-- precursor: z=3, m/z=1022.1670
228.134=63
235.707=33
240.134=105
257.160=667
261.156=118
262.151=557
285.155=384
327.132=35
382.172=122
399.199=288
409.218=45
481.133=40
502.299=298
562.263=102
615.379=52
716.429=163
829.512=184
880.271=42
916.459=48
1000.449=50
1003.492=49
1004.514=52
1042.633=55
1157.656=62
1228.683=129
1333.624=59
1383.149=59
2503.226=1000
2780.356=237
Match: [+57.0215]-NINYPNDSEDNVKEFADNVITIGAINK, 35%; else something unlisted, 65%
Observed mass: 3063.479 Da
Fragment ions: {"y23": 2503.23, "a2": 257.16, "b2": 285.16, "y5": 502.30, "b3": 399.20, "y25": 2780.36, "y8": 829.51, "y7": 716.43, "y12": 1228.68, "b3-NH3": 382.17, "y2": 261.16, "b4": 562.26, "internal IN": 228.13, "y11": 1157.66, "y10": 1042.63, "y6": 615.38, "internal PND": 327.13}

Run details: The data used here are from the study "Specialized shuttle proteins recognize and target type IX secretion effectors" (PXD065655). The sample originates from Flavobacterium johnsoniae. Recorded for this sample: strain: CJ1827 (streptomycin-resistant derivative of ATCC 17061); material: cell lysate; medium: Casitone Yeast Extract (CYE); extract: anti-GFP co-immunoprecipitation after DSSO cross-linking. Digestion protease: trypsin. Spectra were acquired on Q Exactive Plus. Charge deconvolution was applied to those fragments whose charge was readable.